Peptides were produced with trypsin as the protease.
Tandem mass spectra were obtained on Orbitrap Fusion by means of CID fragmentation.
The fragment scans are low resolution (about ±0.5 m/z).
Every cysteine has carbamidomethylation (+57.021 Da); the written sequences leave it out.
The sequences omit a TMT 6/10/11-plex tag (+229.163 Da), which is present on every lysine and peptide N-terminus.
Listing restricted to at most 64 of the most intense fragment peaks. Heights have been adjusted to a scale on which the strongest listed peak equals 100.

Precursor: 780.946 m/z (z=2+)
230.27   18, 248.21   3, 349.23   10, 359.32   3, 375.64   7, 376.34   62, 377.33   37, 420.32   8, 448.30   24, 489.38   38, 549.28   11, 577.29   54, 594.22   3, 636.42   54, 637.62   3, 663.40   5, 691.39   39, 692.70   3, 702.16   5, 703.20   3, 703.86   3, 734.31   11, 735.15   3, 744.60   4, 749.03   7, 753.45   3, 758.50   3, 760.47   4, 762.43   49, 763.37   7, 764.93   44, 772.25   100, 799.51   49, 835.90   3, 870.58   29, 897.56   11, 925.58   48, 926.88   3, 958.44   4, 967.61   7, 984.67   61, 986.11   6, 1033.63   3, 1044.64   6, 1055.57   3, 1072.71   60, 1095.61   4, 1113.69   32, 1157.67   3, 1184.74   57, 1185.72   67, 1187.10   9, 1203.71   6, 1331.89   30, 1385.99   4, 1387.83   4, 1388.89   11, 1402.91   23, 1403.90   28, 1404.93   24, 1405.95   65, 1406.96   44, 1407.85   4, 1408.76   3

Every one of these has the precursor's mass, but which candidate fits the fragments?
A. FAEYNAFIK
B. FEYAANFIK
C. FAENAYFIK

C, sequence FAENAYFIK. Matched b and y ions stand at 12 for A, 10 for B and 16 for C.

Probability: 99%
Fragment annotation: 349.23 (a1), 359.32 (y1-NH3), 376.34 (y1), 420.32 (a2), 448.30 (b2), 489.38 (y2), 549.28 (a3), 577.29 (b3), 636.42 (y3), 663.40 (a4), 691.39 (b4), 762.43 (b5), 763.37 (b5 isotope), 772.25 (prec-H2O 2+), 799.51 (y4), 870.58 (y5), 897.56 (a6), 925.58 (b6), 967.61 (y6-NH3), 984.67 (y6), 1044.64 (a7), 1055.57 (b7-NH3), 1072.71 (b7), 1095.61 (y7-H2O), 1113.69 (y7), 1157.67 (a8), 1184.74 (y8), 1185.72 (b8)